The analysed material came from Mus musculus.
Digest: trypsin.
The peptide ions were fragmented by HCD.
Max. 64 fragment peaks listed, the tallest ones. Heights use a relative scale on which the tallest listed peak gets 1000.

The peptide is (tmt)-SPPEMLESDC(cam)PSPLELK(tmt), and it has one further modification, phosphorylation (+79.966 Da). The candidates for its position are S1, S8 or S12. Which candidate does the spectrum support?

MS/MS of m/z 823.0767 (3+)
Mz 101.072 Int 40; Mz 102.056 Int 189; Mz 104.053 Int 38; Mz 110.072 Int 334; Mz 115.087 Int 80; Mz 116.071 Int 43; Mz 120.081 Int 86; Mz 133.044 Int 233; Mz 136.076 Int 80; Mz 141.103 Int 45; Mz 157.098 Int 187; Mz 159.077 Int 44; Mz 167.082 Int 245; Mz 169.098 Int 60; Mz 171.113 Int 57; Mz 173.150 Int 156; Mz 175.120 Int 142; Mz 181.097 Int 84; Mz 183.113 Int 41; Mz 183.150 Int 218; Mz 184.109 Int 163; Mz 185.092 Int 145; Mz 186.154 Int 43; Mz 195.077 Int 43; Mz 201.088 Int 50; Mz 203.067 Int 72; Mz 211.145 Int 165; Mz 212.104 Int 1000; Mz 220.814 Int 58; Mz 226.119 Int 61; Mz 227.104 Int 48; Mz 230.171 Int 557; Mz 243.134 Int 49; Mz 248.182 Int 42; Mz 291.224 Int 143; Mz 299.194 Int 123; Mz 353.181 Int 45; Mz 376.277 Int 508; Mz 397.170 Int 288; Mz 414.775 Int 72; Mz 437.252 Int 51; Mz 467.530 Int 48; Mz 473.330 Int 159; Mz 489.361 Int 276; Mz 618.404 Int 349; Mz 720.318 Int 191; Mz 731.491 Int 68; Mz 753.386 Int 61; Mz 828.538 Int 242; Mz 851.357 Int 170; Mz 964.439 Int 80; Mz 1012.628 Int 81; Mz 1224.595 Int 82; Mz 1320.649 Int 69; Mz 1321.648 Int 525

The site is S1, and the peptide is written (tmt)-S(ph)PPEMLESDC(cam)PSPLELK(tmt). Placement on S1 fits b_1 at 397.170, b_4 at 720.318 and b_5 at 851.357; placement on S8 does not. Checked against b_1 at 397.170, b_4 at 720.318 and b_5 at 851.357: S1 fits, no fit for S12.

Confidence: 0.99
What each peak is: 102.056 imm(E), 104.053 imm(M), 133.044 imm(C(cam)), 230.171 cleaved tag, 376.277 y_1, 397.170 b_1, 414.775 y_5^2+, 489.361 y_2, 618.404 y_3, 720.318 b_4, 731.491 y_4, 753.386 b_5-H3PO4, 828.538 y_5, 851.357 b_5, 964.439 b_6, 1012.628 y_7